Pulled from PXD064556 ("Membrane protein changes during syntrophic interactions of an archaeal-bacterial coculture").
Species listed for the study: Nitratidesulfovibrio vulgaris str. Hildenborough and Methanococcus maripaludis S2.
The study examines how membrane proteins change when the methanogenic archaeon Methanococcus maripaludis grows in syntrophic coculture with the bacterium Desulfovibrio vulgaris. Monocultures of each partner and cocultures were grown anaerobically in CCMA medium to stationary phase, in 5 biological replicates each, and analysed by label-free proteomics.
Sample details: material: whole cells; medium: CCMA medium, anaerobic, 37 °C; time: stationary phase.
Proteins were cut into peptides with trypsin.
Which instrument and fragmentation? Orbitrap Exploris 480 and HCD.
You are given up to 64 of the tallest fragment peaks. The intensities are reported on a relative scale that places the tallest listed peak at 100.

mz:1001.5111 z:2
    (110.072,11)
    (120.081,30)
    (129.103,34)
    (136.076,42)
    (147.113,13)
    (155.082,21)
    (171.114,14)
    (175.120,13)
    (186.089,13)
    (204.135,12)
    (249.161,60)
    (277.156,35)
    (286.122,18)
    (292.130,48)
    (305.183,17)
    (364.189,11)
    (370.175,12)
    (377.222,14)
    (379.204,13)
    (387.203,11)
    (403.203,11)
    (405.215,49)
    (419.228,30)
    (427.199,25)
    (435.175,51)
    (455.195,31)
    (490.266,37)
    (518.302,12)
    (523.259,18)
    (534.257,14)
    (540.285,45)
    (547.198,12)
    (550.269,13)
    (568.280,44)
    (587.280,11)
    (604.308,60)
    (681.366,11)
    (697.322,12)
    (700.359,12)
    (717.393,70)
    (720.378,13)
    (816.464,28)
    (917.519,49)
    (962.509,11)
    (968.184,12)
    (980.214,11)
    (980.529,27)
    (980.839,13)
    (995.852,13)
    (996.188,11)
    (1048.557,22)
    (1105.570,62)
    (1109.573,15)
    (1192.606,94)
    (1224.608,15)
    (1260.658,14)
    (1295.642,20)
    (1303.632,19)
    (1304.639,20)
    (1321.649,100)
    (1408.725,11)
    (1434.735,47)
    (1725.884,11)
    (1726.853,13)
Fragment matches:
* 120.081 = imm F
* 129.103 = y_1-H2O
* 136.076 = imm Y
* 147.113 = y_1
* 186.089 = int. NA
* 204.135 = y_2
* 249.161 = a_2
* 277.156 = b_2
* 292.130 = int. SGF
* 305.183 = y_3
* 364.189 = b_3
* 403.203 = b_4-H2O
* 405.215 = int. SGFI
* 419.228 = y_4
* 455.195 = int. YSGF
* 490.266 = y_5
* 540.285 = a_5
* 550.269 = b_5-H2O
* 568.280 = b_5
* 587.280 = y_6-NH3
* 604.308 = y_6
* 681.366 = b_6
* 717.393 = y_7
* 816.464 = y_8
* 917.519 = y_9
* 1048.557 = y_10
* 1105.570 = y_11
* 1192.606 = y_12
* 1303.632 = y_13-H2O
* 1304.639 = y_13-H2O 13C
* 1321.649 = y_13
* 1434.735 = y_14
Peptide matches:
1. IYSGFIESGMTVLNANTGK [very strong]
Formula: C88H140N22O29S | Calculated monoisotopic mass: 2000.9877 Da | Backbone bonds with an ion: 16 of 18 | Protein: Elongation factor G (fusA, Q72CI3) | Residues: 331-349 | Protein's organism: Nitratidesulfovibrio vulgaris | Neutral mass: 2001.008 Da